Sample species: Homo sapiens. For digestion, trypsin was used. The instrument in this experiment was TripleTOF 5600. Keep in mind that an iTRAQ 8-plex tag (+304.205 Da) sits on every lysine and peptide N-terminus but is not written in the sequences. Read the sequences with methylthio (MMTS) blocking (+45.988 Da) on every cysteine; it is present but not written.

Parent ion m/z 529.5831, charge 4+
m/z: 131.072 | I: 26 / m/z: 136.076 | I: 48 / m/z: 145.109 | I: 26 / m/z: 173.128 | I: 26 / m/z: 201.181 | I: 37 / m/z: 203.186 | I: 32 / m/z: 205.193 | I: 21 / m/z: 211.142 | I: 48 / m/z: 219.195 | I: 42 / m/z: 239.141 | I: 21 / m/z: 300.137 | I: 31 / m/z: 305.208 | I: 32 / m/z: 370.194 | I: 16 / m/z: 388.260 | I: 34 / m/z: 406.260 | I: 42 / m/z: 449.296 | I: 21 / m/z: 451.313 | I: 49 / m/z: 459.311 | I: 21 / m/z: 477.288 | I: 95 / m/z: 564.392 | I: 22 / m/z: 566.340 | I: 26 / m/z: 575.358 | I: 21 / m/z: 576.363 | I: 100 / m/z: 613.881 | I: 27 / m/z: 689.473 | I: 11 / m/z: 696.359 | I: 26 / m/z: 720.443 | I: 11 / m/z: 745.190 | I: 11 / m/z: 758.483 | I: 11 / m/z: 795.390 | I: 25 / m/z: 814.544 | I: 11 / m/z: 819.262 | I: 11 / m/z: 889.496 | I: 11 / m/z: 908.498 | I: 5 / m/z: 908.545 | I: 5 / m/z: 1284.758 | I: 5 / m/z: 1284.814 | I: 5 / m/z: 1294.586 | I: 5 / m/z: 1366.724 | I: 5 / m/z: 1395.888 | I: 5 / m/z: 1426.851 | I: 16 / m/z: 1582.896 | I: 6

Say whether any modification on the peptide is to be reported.
No reportable modification.

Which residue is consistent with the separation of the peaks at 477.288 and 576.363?
Gap of 99.075 observed, consistent with residue mass 99.068 for valine (V).

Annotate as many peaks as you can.
576.36 is b3, 477.29 is b2, 451.31 is y1, 406.26 is b1, 305.21 is tag ion, 613.88 is y8^2, 564.39 is y2, 449.30 is a2, 1426.85 is y10, 758.48 is b5-H2O, 814.54 is y4, 1284.76 is b10-NH3

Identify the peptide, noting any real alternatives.
  TAVISIGNQLLHLK: very high

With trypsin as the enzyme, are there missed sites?
It has none.